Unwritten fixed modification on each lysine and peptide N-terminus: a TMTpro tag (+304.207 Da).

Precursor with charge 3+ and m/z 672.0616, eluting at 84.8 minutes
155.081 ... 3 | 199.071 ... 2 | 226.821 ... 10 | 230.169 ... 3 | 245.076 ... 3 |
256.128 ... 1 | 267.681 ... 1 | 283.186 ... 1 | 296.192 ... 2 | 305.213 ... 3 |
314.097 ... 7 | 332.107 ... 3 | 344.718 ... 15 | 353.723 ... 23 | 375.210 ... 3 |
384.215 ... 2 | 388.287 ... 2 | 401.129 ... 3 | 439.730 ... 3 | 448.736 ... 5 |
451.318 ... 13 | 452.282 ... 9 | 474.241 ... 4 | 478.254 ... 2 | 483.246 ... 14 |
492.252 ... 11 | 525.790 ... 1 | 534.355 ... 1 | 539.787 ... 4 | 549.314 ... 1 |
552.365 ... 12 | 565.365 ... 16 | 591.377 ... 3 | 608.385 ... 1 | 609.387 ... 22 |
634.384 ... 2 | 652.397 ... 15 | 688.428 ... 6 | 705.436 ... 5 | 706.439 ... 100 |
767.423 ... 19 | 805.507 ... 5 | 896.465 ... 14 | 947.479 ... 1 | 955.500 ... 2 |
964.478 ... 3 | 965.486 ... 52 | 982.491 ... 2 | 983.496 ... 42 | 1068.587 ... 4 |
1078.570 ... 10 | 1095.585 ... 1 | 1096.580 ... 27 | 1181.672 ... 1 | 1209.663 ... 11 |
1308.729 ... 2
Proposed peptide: FLSDESLLVPGTK
Confidence: 0.99
Also possible: none found
Calculated mass: 2013.1643 Da | Precursor error: -0.7 ppm | Explained intensity: 84% | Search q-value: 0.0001 | Source protein: trypsin (Bd0035, Q6MRP0) | Protein positions: 161-173 | Protein's organism: Bdellovibrio bacteriovorus | Order taken from the database: none
Fragment matches:
706.439 → y4
965.486 → b6-H2O
983.496 → b6
1096.580 → b7
353.723 → y4++
609.387 → y3
767.423 → b4
565.365 → b2
344.718 → y4-H2O++
652.397 → b3
896.465 → b5
451.318 → y1
552.365 → y2
1209.663 → b8
1078.570 → b7-H2O
452.282 → b1
314.097 → int. SDE-H2O
688.428 → y4-H2O
805.507 → y5
1068.587 → a7
155.081 → int. PG
591.377 → y3-H2O
245.076 → int. DE
305.213 → cleaved tag
332.107 → int. SDE
955.500 → a6
1308.729 → b9
296.192 → y3-H2O++
634.384 → b3-H2O
1181.672 → a8
267.681 → y2-H2O++
256.128 → int. PGT
534.355 → y2-H2O

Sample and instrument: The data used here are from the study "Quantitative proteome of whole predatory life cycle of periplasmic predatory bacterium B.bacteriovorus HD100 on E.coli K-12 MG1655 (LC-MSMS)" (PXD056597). The analysed material came from Bdellovibrio bacteriovorus HD100. Sample details: strain: HD100 and K-12 MG1655; material: cell pellet; genotype: wild type; medium: Ca/HEPES buffer. Digestion protease: trypsin. Mass spectrometer used: Orbitrap Fusion Lumos.